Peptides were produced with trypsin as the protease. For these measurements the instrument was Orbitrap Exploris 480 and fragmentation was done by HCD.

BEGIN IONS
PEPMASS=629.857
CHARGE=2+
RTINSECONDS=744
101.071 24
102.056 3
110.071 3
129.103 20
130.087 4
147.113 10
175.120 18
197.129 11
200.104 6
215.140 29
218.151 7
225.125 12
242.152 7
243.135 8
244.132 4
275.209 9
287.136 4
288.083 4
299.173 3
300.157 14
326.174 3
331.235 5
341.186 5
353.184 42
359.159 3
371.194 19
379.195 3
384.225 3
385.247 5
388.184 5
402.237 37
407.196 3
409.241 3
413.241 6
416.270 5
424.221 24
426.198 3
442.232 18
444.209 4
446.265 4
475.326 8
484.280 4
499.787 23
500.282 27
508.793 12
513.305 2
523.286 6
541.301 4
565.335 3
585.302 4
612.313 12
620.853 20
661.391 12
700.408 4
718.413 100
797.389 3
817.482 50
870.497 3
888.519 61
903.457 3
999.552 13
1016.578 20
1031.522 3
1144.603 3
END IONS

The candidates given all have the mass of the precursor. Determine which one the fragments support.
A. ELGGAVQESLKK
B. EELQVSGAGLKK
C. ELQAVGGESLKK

Final answer: C, ELQAVGGESLKK. b and y ions matched to peaks: 8 for A, 3 for B and 15 for C.

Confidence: high
Assignments: 147.113 [y1] | 275.209 [y2] | 475.326 [y4] | 661.391 [y6] | 718.413 [y7] | 817.482 [y8] | 409.241 [y8^2] | 888.519 [y9] | 1016.578 [y10] | 508.793 [y10^2] | 565.335 [y11^2] | 243.135 [b2] | 371.194 [b3] | 442.232 [b4] | 541.301 [b5] | 129.103 [y1-H2O] | 130.087 [y1-NH3] | 700.408 [y7-H2O] | 999.552 [y10-NH3] | 499.787 [y10-H2O^2] | 500.282 [y10-NH3^2] | 225.125 [b2-H2O] | 353.184 [b3-H2O] | 424.221 [b4-H2O] | 523.286 [b5-H2O] | 102.056 [a1] | 215.140 [a2] | 513.305 [a5] | 620.853 [prec-H2O^2] | 200.104 [int(QA)] | 242.152 [int(LQ)] | 299.173 [int(QAV)] | 101.071 [Imm-Q]